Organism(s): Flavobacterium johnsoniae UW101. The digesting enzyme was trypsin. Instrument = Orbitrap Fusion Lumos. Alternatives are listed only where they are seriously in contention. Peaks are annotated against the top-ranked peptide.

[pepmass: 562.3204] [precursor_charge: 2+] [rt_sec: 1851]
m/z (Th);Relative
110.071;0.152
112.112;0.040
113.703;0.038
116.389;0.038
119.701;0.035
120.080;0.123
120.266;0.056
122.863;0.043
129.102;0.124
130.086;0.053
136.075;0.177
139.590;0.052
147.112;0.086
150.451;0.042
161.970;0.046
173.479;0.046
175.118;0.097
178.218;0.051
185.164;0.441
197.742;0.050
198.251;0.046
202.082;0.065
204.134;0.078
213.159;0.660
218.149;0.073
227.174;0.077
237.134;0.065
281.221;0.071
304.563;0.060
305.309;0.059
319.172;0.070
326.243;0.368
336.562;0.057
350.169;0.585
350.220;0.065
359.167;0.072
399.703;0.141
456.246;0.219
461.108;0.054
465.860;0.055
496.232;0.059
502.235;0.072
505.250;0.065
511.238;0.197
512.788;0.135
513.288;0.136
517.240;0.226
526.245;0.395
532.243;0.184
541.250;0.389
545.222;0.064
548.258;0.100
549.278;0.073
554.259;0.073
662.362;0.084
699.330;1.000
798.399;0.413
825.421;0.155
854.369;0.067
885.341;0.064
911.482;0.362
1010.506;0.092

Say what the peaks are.
y1 at 175.12, y3 at 319.17, y4 at 505.25, y6 at 699.33, y6 2+ at 350.17, y7 at 798.40, y7 2+ at 399.70, y8 at 911.48, y8 2+ at 456.25, y9 2+ at 512.79, b2 at 213.16, b3 at 326.24, a2 at 185.16, int(LL) at 227.17, int(VH) at 237.13, int(LVH) at 350.22, immonium H at 110.07, y9 2+ iso1 at 513.29

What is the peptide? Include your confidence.
VLLVHGWSGR, 99%
Probably co-isolated: IGQYLYNPR, 2+, precursor 562.30. Ions: y4 at 549.28, y5 at 662.36, y6 at 825.42, y8 at 1010.51